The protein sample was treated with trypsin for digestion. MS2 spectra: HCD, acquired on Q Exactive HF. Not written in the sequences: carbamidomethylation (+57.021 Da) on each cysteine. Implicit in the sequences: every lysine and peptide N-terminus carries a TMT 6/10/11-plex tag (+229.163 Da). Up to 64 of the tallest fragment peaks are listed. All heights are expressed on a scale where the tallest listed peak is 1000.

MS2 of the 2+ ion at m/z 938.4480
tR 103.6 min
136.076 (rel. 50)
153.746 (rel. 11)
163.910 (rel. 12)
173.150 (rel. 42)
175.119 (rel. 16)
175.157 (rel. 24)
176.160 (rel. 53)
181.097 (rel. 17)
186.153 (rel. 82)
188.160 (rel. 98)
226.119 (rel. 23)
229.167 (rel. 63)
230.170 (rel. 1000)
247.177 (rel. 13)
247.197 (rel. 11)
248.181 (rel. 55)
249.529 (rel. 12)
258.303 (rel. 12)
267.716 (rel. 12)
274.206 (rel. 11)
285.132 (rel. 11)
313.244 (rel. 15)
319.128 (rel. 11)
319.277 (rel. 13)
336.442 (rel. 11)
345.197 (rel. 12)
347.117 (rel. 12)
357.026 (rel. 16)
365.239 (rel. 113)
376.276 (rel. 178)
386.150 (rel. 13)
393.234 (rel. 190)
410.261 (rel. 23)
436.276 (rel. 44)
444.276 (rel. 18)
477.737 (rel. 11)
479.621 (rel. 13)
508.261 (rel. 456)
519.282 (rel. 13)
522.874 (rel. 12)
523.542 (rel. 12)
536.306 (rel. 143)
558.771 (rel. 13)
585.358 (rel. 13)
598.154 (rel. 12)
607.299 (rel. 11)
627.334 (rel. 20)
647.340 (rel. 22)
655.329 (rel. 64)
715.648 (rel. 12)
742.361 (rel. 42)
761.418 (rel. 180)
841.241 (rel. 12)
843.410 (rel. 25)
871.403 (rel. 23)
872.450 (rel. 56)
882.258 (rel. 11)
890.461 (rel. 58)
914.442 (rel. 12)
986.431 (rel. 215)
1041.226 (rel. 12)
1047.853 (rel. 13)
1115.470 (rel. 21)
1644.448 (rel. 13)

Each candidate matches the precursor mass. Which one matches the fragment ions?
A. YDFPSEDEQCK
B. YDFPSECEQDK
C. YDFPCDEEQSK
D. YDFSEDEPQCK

Candidate D: YDFSEDEPQCK. b and y ions with a match: 5 for A, 4 for B, 4 for C and 11 for D.

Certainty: very strong
Peak identities: immonium Y = 136.076; PQ internal = 226.119; cleaved tag = 230.170; a_1 = 365.239; y_1 = 376.276; PQC internal = 386.150; b_1 = 393.234; b_2 = 508.261; y_2-17 = 519.282; y_2 = 536.306; a_3 = 627.334; y_3-17 = 647.340; b_3 = 655.329; b_4 = 742.361; y_4 = 761.418; a_5 = 843.410; b_5 = 871.403; y_5-18 = 872.450; y_5 = 890.461; b_6 = 986.431; b_7 = 1115.470